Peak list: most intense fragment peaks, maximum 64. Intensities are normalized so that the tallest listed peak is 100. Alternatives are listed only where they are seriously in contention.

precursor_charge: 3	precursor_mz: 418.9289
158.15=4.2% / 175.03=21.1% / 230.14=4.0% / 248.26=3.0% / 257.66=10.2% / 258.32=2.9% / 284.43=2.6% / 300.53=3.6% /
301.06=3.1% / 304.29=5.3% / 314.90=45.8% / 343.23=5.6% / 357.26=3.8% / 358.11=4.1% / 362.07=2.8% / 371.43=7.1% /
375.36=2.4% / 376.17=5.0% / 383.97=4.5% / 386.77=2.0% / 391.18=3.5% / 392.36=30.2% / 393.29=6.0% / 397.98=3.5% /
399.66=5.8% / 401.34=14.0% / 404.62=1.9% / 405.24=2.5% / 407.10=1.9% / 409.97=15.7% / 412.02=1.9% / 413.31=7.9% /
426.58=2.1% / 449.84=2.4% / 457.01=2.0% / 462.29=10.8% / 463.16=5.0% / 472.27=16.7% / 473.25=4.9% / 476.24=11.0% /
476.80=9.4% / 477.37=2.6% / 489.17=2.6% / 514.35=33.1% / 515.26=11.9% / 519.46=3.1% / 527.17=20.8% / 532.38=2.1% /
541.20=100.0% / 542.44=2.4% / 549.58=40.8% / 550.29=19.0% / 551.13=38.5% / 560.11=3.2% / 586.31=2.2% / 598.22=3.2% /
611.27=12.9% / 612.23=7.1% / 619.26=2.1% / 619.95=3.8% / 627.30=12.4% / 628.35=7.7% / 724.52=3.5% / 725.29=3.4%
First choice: [TMT6plex]-IERLPLER (firm, 99%)
PTMs: a TMT 6/10/11-plex tag on the N-terminus
Calculated monoisotopic mass: 1253.7659 Da
Precursor mass error: -0.8 ppm
Backbone bonds with an ion: 6 of 7
From protein: Nidogen-1 (Nid1, P10493)
Position in protein: 952-959
Neutral mass: 1253.765 Da
What each peak is:
175.03: y1
514.35: y4
257.66: y4++
627.30: y5
392.36: y6++
343.23: b1
472.27: b2
314.90: b3++
476.24: b6++
541.20: b7++
611.27: b3-NH3
473.25: b2 isotope
515.26: y4 isotope

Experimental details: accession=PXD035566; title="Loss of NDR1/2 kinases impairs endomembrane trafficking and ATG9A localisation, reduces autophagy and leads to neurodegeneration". Source organism: Mus musculus. Sample details: strain: C57BL/6J background; material: hippocampus; time: postnatal day 20; extract: total proteome (phospho-enrichment flow-through), high-pH reversed-phase fraction; tmt mix: 5 control and 5 Ndr1/2 double knockout hippocampi; fraction: high-pH fraction 4. The digest was prepared with trypsin. Instrument: Orbitrap Eclipse; fragmentation: CID. Low-resolution MS/MS; allow 0.5 m/z on fragment masses.